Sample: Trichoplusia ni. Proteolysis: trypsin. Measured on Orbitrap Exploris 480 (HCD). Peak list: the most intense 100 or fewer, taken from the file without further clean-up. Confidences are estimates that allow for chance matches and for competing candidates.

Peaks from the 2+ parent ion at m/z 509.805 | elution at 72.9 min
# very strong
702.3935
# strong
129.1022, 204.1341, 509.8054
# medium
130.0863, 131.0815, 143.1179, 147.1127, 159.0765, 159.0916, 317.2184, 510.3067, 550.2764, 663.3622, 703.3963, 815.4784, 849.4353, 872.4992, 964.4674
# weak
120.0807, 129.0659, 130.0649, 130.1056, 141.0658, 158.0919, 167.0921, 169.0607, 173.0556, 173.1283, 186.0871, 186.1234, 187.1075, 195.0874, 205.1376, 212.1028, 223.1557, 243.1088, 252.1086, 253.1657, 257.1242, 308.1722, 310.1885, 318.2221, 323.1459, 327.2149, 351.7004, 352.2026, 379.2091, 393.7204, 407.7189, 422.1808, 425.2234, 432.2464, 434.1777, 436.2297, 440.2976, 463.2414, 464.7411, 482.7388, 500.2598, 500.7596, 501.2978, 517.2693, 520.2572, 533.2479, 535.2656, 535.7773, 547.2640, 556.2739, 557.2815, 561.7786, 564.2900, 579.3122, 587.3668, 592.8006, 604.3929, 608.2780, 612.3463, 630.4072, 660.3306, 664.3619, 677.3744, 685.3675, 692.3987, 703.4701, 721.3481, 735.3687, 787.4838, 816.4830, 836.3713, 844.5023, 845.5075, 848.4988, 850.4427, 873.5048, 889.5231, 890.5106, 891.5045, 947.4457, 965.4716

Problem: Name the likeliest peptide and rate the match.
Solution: [Carbamidomethyl]-IRIFDLGK - 0.90

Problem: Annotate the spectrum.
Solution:
120.0807	Imm-F
129.1022	y1-H2O
130.0863	y1-NH3
130.1056	y1-H2O M+1
143.1179	a1
147.1127	y1
186.1234	y2-H2O
187.1075	y2-NH3
204.1341	y2
205.1376	y2 M+1
310.1885	b2-NH3
317.2184	y3
318.2221	y3 M+1
327.2149	b2
351.7004	b5++
352.2026	b5++ M+1
432.2464	y4
440.2976	b3
501.2978	precursor-NH3++
509.8054	precursor++
510.3067	precursor++ M+1
579.3122	y5
587.3668	b4
685.3675	b5-NH3
692.3987	y6
702.3935	b5
703.3963	b5 M+1
787.4838	a6
815.4784	b6
816.4830	b6 M+1
844.5023	a7
845.5075	a7 M+1
848.4988	y7
872.4992	b7
873.5048	b7 M+1

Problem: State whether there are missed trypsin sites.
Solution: It contains 1, located after R2.